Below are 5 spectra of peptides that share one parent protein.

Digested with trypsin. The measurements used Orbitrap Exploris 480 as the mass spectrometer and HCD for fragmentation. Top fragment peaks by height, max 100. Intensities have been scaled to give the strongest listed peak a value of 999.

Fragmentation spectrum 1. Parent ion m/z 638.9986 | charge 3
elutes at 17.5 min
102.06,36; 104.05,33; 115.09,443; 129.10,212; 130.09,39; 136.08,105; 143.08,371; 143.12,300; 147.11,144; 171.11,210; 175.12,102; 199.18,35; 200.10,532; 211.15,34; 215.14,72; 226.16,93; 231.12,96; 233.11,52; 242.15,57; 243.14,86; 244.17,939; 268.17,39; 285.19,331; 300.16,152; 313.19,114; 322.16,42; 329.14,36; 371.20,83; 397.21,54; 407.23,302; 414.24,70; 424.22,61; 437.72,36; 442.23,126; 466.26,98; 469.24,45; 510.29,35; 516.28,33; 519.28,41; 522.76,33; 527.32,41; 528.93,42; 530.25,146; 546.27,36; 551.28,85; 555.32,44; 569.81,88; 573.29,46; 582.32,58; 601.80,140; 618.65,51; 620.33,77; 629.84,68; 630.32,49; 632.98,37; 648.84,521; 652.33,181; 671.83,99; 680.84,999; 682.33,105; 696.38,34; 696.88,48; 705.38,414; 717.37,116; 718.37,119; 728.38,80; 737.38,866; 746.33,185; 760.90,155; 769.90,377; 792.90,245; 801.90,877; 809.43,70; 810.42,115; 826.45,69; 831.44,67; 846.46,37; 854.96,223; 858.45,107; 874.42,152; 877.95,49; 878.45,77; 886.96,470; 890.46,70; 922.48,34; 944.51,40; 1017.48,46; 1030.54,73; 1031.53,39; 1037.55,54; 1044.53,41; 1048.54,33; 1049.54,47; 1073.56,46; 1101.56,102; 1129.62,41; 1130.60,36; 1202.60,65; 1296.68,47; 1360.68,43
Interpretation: AAGLELGTTGGIKTDAHM[Oxidation]R, near certain
Assigned peaks:
* 175.12 = y(1)
* 322.16 = y(2)
* 530.25 = y(4)
* 746.33 = y(6)
* 874.42 = y(7)
* 437.72 = y(7)++
* 1044.53 = y(9)
* 522.76 = y(9)++
* 551.28 = y(10)++
* 1202.60 = y(11)
* 601.80 = y(11)++
* 652.33 = y(12)++
* 1360.68 = y(13)
* 680.84 = y(13)++
* 737.38 = y(14)++
* 801.90 = y(15)++
* 858.45 = y(16)++
* 886.96 = y(17)++
* 922.48 = y(18)++
* 143.08 = b(2)
* 200.10 = b(3)
* 313.19 = b(4)
* 442.23 = b(5)
* 555.32 = b(6)
* 466.26 = y(4)-CH4SO
* 682.33 = y(6)-CH4SO
* 810.42 = y(7)-CH4SO
* 1037.55 = y(10)-CH4SO
* 519.28 = y(10)-CH4SO++
* 569.81 = y(11)-CH4SO++
* 620.33 = y(12)-CH4SO++
* 648.84 = y(13)-CH4SO++
* 671.83 = y(13)-H2O++
* 705.38 = y(14)-CH4SO++
* 728.38 = y(14)-H2O++
* 769.90 = y(15)-CH4SO++
* 792.90 = y(15)-H2O++
* 826.45 = y(16)-CH4SO++
* 854.96 = y(17)-CH4SO++
* 877.95 = y(17)-H2O++
* 878.45 = y(17)-NH3++
* 424.22 = b(5)-H2O
* 115.09 = a(2)
* 285.19 = a(4)
* 414.24 = a(5)
* 527.32 = a(6)
* 143.12 = int(GL-CO)
* 171.11 = int(GL)
* 215.14 = int(LE-CO)
* 242.15 = int(AGL)
* 243.14 = int(LE)
* 300.16 = int(GLE)
* 371.20 = int(AGLE)
* 102.06 = imm. E
* 104.05 = imm. M

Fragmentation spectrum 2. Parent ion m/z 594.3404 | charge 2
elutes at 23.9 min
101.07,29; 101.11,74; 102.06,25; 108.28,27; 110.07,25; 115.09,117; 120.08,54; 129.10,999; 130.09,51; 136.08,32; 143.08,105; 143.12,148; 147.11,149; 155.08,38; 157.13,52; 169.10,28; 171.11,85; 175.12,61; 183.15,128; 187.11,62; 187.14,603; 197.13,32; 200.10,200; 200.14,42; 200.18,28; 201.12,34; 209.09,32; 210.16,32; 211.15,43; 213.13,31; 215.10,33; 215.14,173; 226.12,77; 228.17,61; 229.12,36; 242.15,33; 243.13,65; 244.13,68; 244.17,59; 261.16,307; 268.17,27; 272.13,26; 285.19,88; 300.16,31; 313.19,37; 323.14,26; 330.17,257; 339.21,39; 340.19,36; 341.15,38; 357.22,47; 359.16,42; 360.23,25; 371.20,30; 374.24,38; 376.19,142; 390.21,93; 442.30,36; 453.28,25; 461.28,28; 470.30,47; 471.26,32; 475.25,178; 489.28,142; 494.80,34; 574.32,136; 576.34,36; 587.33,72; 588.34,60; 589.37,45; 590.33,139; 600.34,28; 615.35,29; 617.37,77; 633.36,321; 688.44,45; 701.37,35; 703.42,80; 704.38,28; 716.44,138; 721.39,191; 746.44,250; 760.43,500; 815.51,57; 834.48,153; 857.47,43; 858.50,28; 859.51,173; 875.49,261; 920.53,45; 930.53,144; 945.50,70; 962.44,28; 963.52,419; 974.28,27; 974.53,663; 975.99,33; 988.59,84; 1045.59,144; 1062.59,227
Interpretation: AAGLELGTTGGIK, near certain
Assigned peaks:
* 147.11 = y(1)
* 374.24 = y(4)
* 576.34 = y(6)
* 633.36 = y(7)
* 746.44 = y(8)
* 875.49 = y(9)
* 1045.59 = y(11)
* 143.08 = b(2)
* 200.10 = b(3)
* 313.19 = b(4)
* 129.10 = y(1)-H2O
* 130.09 = y(1)-NH3
* 357.22 = y(4)-NH3
* 615.35 = y(7)-H2O
* 857.47 = y(9)-H2O
* 115.09 = a(2)
* 285.19 = a(4)
* 101.11 = imm. K
* 102.06 = imm. E

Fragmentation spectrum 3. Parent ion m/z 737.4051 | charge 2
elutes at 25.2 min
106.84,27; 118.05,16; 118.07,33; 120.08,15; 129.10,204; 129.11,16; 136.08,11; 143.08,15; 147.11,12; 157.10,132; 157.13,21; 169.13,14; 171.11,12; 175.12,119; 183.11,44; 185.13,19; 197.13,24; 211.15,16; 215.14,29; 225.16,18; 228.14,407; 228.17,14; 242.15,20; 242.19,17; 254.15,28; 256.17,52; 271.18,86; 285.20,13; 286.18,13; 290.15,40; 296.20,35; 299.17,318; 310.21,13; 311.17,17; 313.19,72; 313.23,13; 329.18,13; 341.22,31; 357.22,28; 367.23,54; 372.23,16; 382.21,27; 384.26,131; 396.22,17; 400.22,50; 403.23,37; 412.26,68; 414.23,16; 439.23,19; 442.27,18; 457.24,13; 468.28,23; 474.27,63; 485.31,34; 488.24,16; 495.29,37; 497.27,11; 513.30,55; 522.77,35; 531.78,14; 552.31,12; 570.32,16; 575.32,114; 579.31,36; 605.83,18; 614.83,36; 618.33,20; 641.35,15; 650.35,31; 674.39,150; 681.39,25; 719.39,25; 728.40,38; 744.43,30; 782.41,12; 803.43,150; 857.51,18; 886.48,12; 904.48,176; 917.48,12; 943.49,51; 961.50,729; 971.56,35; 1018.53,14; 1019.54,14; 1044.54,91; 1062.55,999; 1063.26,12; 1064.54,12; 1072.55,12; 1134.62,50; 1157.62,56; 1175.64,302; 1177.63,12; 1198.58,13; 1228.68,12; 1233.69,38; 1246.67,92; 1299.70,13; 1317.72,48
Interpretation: GVAALTGTEVTAIDR, near certain
Assigned peaks:
* 175.12 = y(1)
* 290.15 = y(2)
* 403.23 = y(3)
* 474.27 = y(4)
* 575.32 = y(5)
* 674.39 = y(6)
* 803.43 = y(7)
* 904.48 = y(8)
* 961.50 = y(9)
* 1062.55 = y(10)
* 531.78 = y(10)++
* 1175.64 = y(11)
* 1246.67 = y(12)
* 1317.72 = y(13)
* 157.10 = b(2)
* 228.14 = b(3)
* 299.17 = b(4)
* 412.26 = b(5)
* 513.30 = b(6)
* 1299.70 = b(14)
* 457.24 = y(4)-NH3
* 886.48 = y(8)-H2O
* 943.49 = y(9)-H2O
* 1044.54 = y(10)-H2O
* 522.77 = y(10)-H2O++
* 1157.62 = y(11)-H2O
* 579.31 = y(11)-H2O++
* 614.83 = y(12)-H2O++
* 650.35 = y(13)-H2O++
* 495.29 = b(6)-H2O
* 552.31 = b(7)-H2O
* 782.41 = b(9)-H2O
* 129.10 = a(2)
* 271.18 = a(4)
* 384.26 = a(5)
* 485.31 = a(6)
* 728.40 = p-H2O++
* 143.08 = int(AA)
* 157.13 = int(AL-CO)
* 171.11 = int(VA)
* 185.13 = int(AL)
* 197.13 = int(LT-H2O)
* 215.14 = int(LT)
* 242.15 = int(VAA)
* 256.17 = int(AAL)
* 286.18 = int(ALT)
* 357.22 = int(AALT)
* 129.11 = imm. R

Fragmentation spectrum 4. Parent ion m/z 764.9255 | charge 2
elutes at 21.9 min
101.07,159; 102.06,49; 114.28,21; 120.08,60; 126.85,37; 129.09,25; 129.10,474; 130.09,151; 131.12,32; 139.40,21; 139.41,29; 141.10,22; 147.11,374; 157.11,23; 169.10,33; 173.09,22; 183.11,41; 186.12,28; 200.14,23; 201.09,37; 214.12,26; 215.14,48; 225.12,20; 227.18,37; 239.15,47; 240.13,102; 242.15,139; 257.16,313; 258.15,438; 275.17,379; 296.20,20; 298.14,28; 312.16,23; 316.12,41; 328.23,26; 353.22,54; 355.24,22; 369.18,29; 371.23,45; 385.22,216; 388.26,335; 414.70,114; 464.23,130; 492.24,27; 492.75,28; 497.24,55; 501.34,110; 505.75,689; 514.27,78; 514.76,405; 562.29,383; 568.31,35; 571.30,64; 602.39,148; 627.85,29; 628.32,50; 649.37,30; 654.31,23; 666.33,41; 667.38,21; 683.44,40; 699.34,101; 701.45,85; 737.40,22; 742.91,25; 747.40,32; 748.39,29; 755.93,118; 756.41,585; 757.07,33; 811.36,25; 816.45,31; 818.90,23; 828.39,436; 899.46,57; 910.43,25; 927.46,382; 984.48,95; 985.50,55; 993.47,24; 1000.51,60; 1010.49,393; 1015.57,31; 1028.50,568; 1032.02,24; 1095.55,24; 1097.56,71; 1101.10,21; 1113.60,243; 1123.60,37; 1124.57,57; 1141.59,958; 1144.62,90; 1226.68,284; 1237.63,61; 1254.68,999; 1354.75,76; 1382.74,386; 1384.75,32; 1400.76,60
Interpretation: RLDENAEVTLLQK, near certain
Assigned peaks:
* 147.11 = y(1)
* 275.17 = y(2)
* 388.26 = y(3)
* 501.34 = y(4)
* 602.39 = y(5)
* 701.45 = y(6)
* 1015.57 = y(9)
* 1144.62 = y(10)
* 385.22 = b(3)
* 514.27 = b(4)
* 628.32 = b(5)
* 699.34 = b(6)
* 828.39 = b(7)
* 414.70 = b(7)++
* 927.46 = b(8)
* 464.23 = b(8)++
* 1028.50 = b(9)
* 514.76 = b(9)++
* 1141.59 = b(10)
* 571.30 = b(10)++
* 1254.68 = b(11)
* 1382.74 = b(12)
* 129.10 = y(1)-H2O
* 130.09 = y(1)-NH3
* 257.16 = y(2)-H2O
* 258.15 = y(2)-NH3
* 371.23 = y(3)-NH3
* 683.44 = y(6)-H2O
* 497.24 = b(4)-NH3
* 811.36 = b(7)-NH3
* 910.43 = b(8)-NH3
* 1010.49 = b(9)-H2O
* 505.75 = b(9)-H2O++
* 1124.57 = b(10)-NH3
* 562.29 = b(10)-H2O++
* 1237.63 = b(11)-NH3
* 899.46 = a(8)
* 1000.51 = a(9)
* 1113.60 = a(10)
* 1226.68 = a(11)
* 1354.75 = a(12)
* 756.41 = p-NH3++
* 173.09 = int(AE-CO)
* 201.09 = int(AE)
* 215.14 = int(TL)
* 227.18 = int(LL)
* 242.15 = int(LQ)
* 328.23 = int(TLL)
* 101.07 = imm. Q
* 102.06 = imm. E

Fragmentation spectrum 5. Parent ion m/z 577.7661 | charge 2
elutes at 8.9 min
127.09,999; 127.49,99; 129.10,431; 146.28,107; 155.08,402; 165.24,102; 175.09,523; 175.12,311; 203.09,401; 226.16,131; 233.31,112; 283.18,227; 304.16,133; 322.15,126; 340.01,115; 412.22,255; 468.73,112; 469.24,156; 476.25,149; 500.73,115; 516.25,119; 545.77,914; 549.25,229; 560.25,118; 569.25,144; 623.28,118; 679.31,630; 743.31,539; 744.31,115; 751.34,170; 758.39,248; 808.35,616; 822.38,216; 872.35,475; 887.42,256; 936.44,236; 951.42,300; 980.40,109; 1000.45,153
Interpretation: GPKEYEEM[Oxidation]R, near certain
Assigned peaks:
* 175.12 = y(1)
* 322.15 = y(2)
* 743.31 = y(5)
* 872.35 = y(6)
* 1000.45 = y(7)
* 500.73 = y(7)++
* 549.25 = y(8)++
* 155.08 = b(2)
* 283.18 = b(3)
* 412.22 = b(4)
* 980.40 = b(8)
* 516.25 = y(4)-CH4SO
* 679.31 = y(5)-CH4SO
* 468.73 = y(7)-CH4SO++
* 127.09 = a(2)
* 545.77 = p-CH4SO++
* 569.25 = p-NH3++

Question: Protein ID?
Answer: Pyridine nucleotide-disulfide oxidoreductase (C3Y92_12115, A0A4P6HL50, Solidesulfovibrio carbinolicus).

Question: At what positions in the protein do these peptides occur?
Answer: RLDENAEVTLLQK (24-36), GVAALTGTEVTAIDR (80-94), AAGLELGTTGGIK (264-276), AAGLELGTTGGIKTDAHMR (264-282), GPKEYEEMR (487-495).

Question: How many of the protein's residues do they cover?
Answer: Of 564 residues, they cover 56 (10%).